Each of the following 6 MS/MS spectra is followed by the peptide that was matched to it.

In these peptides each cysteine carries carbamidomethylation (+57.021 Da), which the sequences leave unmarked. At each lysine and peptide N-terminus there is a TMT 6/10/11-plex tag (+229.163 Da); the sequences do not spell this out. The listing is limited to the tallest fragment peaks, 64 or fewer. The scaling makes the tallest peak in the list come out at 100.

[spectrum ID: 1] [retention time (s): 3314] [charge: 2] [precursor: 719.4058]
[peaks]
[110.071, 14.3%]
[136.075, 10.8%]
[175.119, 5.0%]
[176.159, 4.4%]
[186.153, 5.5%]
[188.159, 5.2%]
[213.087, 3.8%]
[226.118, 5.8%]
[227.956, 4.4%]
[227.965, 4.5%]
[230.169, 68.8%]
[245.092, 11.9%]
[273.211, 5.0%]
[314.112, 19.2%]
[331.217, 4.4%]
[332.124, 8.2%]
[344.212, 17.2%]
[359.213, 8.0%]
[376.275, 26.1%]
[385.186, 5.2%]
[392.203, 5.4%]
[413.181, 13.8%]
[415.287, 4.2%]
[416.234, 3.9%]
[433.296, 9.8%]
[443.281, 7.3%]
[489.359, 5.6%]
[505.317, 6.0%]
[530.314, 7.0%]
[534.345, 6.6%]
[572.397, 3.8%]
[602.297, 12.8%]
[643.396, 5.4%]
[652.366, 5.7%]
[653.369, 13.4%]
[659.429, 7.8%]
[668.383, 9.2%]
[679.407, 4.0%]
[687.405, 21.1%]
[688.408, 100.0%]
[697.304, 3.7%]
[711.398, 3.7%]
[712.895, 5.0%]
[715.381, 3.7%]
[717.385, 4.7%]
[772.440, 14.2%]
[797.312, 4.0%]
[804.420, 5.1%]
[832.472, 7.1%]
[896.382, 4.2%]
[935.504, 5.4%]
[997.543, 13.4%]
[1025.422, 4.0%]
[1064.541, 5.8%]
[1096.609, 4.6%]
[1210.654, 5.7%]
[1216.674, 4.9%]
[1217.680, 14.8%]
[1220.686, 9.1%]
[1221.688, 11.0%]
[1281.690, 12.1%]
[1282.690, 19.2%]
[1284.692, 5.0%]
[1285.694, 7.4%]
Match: ENEISM(ox)LK
Estimated confidence: 90%
Competing matches: n/a
Protein's organism: Drosophila melanogaster | Neutral mass: 1436.797 Da
Assigned peaks:
230.169,cleaved tag
331.217,a1
359.213,b1
376.275,y1
489.359,y2
572.397,y3-64
602.297,b3
659.429,y4-64
687.405,precursor-64^2
715.381,b4

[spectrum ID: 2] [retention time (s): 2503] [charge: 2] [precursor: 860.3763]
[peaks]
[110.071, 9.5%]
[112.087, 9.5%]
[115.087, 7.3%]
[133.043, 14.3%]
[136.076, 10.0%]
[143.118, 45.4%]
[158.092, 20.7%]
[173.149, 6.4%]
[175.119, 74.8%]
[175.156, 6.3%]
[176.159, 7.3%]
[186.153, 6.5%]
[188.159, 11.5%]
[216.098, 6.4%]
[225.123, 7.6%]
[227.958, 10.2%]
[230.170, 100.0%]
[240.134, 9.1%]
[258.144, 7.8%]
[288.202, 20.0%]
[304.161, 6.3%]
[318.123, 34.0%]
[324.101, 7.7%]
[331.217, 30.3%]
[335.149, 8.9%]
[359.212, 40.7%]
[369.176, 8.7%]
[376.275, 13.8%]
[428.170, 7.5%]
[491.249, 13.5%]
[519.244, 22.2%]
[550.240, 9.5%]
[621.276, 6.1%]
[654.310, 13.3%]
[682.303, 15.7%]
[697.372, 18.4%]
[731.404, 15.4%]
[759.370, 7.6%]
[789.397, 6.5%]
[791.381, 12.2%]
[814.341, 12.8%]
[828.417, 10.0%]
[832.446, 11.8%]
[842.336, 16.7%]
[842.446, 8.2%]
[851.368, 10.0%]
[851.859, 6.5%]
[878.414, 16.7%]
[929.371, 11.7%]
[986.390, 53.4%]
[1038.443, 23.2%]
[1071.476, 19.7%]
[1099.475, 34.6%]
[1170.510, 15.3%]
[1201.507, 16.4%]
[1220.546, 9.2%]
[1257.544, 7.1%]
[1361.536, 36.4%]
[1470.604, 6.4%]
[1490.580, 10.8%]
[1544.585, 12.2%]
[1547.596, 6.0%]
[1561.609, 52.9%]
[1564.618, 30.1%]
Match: ECYCSGLASQCR
Estimated confidence: 99%
Competing matches: n/a
Protein's organism: Drosophila melanogaster | Neutral mass: 1718.738 Da
Assigned peaks:
112.087,R-17 immonium
133.043,C(cam) immonium
136.076,Y immonium
158.092,y1-17
175.119,y1
216.098,int. SQ
230.170,cleaved tag
240.134,int. SGL-18
258.144,int. SGL
318.123,y2-17
324.101,int. CY
331.217,a1
335.149,y2
359.212,b1
491.249,a2
519.244,b2
550.240,y4
621.276,y5
654.310,a3
682.303,b3
791.381,y7
814.341,a4
842.336,b4
851.368,precursor-18^2
851.859,precursor-17^2
878.414,y8
929.371,b5
986.390,b6
1038.443,y9
1071.476,a7
1099.475,b7
1170.510,b8
1201.507,y10
1257.544,b9
1361.536,y11

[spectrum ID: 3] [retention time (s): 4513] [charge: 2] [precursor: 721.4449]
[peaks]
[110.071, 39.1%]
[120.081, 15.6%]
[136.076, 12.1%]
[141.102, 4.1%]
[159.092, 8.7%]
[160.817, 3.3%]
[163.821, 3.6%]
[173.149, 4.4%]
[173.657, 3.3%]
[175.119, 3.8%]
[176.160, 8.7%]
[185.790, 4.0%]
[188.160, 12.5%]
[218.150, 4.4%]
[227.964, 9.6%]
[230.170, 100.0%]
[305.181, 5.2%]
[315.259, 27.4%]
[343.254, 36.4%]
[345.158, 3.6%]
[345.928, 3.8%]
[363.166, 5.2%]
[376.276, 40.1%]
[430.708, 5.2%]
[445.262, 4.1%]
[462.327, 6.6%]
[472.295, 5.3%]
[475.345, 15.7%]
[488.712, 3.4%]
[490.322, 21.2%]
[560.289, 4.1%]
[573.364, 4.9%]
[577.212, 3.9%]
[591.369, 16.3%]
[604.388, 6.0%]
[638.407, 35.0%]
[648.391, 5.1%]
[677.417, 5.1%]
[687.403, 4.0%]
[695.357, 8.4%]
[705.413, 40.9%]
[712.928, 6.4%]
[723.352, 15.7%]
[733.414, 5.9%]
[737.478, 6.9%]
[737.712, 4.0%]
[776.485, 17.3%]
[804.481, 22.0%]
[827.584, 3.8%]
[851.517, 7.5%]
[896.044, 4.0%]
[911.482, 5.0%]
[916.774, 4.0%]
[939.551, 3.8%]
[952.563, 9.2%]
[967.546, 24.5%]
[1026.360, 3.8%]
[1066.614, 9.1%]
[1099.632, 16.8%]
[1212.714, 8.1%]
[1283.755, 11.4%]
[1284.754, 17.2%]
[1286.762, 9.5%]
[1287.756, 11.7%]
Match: LFTNVYVK
Estimated confidence: 99%
Competing matches: n/a
Protein's organism: Drosophila melanogaster | Neutral mass: 1440.875 Da
Assigned peaks:
120.081,F immonium
136.076,Y immonium
230.170,cleaved tag
315.259,a1
343.254,b1
345.158,int. FTN-18
363.166,int. FTN
376.276,y1
462.327,a2
475.345,y2
490.322,b2
573.364,b3-18
591.369,b3
638.407,y3
677.417,a4
687.403,b4-18
705.413,b4
712.928,precursor-17^2
737.478,y4
776.485,a5
804.481,b5
851.517,y5
939.551,a6
952.563,y6
967.546,b6
1066.614,b7
1099.632,y7

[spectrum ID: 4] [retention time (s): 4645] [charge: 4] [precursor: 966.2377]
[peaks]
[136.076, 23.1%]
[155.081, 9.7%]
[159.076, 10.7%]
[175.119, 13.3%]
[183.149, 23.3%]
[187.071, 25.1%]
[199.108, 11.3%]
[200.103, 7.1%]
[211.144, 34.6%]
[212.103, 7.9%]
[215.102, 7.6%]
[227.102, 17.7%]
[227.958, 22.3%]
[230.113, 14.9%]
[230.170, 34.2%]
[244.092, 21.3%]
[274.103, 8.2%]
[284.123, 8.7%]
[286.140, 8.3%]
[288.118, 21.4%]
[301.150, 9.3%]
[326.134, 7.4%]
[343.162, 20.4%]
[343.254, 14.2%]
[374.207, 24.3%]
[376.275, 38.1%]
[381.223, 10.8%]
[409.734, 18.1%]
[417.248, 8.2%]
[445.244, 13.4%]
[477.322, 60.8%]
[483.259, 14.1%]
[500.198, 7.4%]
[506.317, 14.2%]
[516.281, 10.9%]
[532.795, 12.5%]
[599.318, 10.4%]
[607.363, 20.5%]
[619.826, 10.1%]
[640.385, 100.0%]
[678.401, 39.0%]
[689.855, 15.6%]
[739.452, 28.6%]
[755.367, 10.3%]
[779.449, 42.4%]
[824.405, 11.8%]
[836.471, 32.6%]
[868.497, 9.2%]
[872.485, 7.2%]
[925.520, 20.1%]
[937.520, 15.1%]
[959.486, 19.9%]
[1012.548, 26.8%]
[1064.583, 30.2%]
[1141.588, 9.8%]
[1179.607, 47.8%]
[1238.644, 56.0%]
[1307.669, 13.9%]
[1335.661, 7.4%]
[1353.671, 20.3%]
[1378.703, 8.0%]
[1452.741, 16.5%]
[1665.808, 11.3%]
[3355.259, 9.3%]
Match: IYTATGEVDQATGEPLYAATQVDPESGEVYTK
Estimated confidence: 99%
Competing matches: n/a
Protein's organism: Drosophila melanogaster | Neutral mass: 3860.922 Da
Assigned peaks:
136.076,Y immonium
159.076,int. TG
183.149,int. PL-28
187.071,int. GE
199.108,int. EP-28
200.103,int. QA
211.144,int. PL
212.103,int. TQ-18
215.102,int. VD
227.102,int. EP
230.113,int. TQ
230.170,cleaved tag
244.092,int. DQ
274.103,int. ESG
284.123,int. GEP
286.140,int. GEV
288.118,int. TGE
301.150,int. QAT
343.162,int. VDQ
343.254,b1
374.207,int. PLY
376.275,y1
445.244,int. PLYA
477.322,y2
500.198,int. PESGE
506.317,b2
516.281,int. PLYAA
607.363,b3
619.826,y9^2
640.385,y3
678.401,b4
739.452,y4
779.449,b5
836.471,b6
868.497,y5
925.520,y6
1012.548,y7
1064.583,b8
1141.588,y8
1179.607,b9
1238.644,y9
1307.669,b10
1335.661,y10-18
1353.671,y10
1378.703,b11
1452.741,y11
1665.808,b14

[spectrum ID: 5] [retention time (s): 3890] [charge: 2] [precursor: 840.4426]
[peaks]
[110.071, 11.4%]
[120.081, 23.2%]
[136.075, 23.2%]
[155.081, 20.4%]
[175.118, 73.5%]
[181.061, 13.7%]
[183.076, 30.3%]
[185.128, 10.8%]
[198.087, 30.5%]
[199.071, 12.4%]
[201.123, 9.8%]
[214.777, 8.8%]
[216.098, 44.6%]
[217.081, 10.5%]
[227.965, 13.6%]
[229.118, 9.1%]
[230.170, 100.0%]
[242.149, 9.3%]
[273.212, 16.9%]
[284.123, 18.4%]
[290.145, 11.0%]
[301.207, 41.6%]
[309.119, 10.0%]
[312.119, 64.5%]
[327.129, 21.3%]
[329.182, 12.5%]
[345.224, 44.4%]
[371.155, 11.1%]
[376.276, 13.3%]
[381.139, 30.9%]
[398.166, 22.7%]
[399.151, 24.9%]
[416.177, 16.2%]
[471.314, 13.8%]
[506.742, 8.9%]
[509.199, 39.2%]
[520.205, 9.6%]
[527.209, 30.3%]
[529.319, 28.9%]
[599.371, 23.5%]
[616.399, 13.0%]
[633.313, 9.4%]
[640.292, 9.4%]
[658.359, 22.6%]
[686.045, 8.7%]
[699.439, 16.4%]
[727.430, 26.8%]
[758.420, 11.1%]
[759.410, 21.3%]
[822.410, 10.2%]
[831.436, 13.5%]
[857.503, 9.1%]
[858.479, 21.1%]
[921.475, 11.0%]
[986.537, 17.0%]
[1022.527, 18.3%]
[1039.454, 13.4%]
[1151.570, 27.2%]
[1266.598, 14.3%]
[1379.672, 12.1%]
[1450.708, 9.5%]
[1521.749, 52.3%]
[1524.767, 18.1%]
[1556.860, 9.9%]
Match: ALDETVQFSDAVR
Estimated confidence: 99%
Competing matches: n/a
Protein's organism: Drosophila melanogaster | Neutral mass: 1678.871 Da
Assigned peaks:
120.081,F immonium
175.118,y1
230.170,cleaved tag
273.212,a1
301.207,b1
329.182,int. TVQ
345.224,y3
529.319,b3
658.359,b4
759.410,b5
822.410,y7
831.436,precursor-18^2
858.479,b6
921.475,y8
986.537,b7
1022.527,y9
1151.570,y10
1266.598,y11
1379.672,y12

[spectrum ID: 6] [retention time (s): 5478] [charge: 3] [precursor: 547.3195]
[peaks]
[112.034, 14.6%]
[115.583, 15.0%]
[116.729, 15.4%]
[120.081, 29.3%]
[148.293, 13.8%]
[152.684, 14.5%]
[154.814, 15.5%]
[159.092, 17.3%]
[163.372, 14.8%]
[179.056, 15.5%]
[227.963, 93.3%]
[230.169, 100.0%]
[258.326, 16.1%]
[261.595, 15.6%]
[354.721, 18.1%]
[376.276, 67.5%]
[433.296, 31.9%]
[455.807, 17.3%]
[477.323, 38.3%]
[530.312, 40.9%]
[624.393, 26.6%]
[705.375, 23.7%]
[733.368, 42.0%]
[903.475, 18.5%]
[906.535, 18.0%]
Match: ESTWLGLFTK
Estimated confidence: 99%
Competing matches: n/a
Protein's organism: Drosophila melanogaster | Neutral mass: 1638.937 Da
Assigned peaks:
120.081,F immonium
159.092,W immonium
230.169,cleaved tag
376.276,y1
477.323,y2
624.393,y3
705.375,a4
733.368,b4
903.475,b6

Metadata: The sample was sourced from Drosophila melanogaster. Experimental condition: material: embryos; time: 18-24 h after egg laying; extract: anti-HA immunoprecipitation; mixed conditions: BRWD3-HA IP and Oregon-R control IP, 3 replicates each. Protein digestion was performed with trypsin. Instrument: Orbitrap Fusion, HCD.